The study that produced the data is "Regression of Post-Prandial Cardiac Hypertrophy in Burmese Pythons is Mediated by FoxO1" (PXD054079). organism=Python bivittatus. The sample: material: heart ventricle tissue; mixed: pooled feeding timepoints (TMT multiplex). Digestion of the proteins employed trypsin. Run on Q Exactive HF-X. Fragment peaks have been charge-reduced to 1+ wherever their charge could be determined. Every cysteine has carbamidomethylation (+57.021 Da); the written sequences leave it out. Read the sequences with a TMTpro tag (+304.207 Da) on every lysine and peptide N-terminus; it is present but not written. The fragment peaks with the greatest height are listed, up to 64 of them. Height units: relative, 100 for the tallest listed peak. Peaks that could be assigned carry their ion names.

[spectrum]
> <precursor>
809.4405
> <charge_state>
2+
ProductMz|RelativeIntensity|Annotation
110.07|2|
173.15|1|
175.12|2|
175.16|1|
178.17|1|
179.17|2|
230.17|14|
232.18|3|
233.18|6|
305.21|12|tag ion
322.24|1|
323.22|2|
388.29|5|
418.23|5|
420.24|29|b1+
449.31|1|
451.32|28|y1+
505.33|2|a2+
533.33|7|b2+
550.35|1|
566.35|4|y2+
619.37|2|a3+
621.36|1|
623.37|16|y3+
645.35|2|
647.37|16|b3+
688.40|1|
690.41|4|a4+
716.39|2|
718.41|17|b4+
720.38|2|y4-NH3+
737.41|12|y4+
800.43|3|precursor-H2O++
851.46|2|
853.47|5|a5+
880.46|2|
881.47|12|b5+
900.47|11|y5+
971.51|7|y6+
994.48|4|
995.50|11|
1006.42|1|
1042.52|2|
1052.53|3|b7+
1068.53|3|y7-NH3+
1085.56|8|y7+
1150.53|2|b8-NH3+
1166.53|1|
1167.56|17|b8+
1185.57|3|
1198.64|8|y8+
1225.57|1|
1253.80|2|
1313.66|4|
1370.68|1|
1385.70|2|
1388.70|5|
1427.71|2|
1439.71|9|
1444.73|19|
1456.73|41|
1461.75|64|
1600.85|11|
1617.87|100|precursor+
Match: DINAYNGDK (99%)
PTMs: only the fixed ones
Monoisotopic mass: 1616.8655 Da
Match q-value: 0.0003
Precursor neutral mass: 1616.866 Da
Order not fixed by the main ion series: none